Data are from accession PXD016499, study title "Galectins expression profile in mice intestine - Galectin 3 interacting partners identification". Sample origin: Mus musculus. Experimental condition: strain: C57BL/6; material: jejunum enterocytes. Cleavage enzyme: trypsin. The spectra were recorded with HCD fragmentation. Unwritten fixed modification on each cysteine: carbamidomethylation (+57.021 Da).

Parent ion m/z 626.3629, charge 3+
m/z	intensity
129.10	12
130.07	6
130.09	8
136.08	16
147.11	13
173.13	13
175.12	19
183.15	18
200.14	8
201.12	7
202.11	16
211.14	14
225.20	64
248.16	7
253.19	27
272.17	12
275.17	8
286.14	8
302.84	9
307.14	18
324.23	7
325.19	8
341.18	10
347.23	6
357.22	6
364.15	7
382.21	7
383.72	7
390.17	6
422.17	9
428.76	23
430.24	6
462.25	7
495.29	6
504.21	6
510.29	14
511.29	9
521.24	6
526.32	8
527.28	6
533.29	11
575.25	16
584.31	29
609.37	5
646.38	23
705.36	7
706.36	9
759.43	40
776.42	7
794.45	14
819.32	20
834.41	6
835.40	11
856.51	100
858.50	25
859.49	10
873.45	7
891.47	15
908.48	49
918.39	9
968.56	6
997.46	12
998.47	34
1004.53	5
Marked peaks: no ion series assigned
Suggested sequence: unknown
Precursor neutral mass: 1876.067 Da